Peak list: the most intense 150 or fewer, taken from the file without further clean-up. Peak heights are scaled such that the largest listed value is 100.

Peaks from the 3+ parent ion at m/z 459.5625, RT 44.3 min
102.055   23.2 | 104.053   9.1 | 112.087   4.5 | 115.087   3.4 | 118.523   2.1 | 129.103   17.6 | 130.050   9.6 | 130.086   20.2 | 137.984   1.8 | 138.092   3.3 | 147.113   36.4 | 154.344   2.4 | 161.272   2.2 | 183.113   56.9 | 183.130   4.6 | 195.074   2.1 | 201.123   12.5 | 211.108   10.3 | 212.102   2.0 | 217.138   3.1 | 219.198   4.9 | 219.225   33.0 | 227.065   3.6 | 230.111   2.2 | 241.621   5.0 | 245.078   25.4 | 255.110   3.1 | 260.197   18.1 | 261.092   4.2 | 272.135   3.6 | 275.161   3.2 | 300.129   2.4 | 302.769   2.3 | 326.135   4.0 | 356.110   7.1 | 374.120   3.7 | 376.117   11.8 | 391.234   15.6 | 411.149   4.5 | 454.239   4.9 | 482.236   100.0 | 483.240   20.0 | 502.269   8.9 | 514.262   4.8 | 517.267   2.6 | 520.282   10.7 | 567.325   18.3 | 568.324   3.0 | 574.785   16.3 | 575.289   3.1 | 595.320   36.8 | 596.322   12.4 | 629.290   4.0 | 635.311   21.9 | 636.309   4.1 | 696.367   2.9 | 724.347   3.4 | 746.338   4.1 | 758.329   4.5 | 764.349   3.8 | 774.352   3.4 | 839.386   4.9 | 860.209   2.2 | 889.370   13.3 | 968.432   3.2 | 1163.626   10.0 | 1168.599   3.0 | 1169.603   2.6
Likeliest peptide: EVDRLEDEMIK [very high, 99%]
Chemical formula: C57H97N15O22S; Explained intensity: 69%; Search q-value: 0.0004; Measured neutral mass: 1375.666 Da; Stretches of unproven order: E1-V2, R4-L5
Matched peaks: 102.055 (a1), 104.053 (imm(M)), 112.087 (imm(R-NH3)), 129.103 (y1-H2O), 130.086 (y1-NH3), 147.113 (y1), 201.123 (a2), 211.108 (b2-H2O), 227.065 (ED-H2O internal), 241.621 (b4-H2O 2+), 245.078 (ED internal), 260.197 (y2), 261.092 (EM internal), 272.135 (DR internal), 326.135 (b3-H2O), 356.110 (EDE-H2O internal), 374.120 (EDE internal), 376.117 (DEM internal), 391.234 (y3), 482.236 (b4-H2O), 483.240 (b4-H2O isotope), 502.269 (y4-H2O), 514.262 (DRLE internal), 517.267 (y8 2+), 520.282 (y4), 574.785 (y9 2+), 575.289 (y9 2+ isotope), 595.320 (b5-H2O), 596.322 (b5-H2O isotope), 635.311 (y5), 636.309 (y5 isotope), 746.338 (y6-H2O), 764.349 (y6), 839.386 (b7-H2O), 968.432 (b8-H2O)

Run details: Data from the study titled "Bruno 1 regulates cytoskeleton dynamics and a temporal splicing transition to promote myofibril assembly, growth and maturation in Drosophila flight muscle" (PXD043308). Taxonomy: Drosophila melanogaster. The sample: material: flight muscle. Proteolysis: trypsin. Instrument: Q Exactive HF; fragmentation: HCD.